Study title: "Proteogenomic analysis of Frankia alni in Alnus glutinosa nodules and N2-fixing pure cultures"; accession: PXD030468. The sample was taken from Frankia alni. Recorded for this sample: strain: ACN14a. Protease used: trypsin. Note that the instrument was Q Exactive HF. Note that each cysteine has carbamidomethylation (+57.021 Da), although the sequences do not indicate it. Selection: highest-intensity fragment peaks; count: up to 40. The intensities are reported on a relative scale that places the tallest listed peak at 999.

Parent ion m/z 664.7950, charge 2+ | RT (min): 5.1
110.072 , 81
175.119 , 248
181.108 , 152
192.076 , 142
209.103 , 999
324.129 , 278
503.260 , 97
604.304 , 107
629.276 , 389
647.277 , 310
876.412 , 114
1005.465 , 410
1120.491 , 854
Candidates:
- AHDENGTTGVGDR, probability 0.99
Modifications: none; Theoretical neutral mass: 1327.5753 Da; Precursor error: +0.1 ppm; Matched intensity: 89%; Bonds covered: 7 of 12; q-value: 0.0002; Protein match: Small ribosomal subunit protein uS17 (rpsQ, Q0RRR2); Taxon: Frankia alni; Observed mass: 1327.575 Da
Peaks accounted for:
imm(H) 110.072
y1 175.119
a2 181.108
b2 209.103
b3 324.129
y5 503.260
y6 604.304
y12^2+ 629.276
y9 876.412
y10 1005.465
y11 1120.491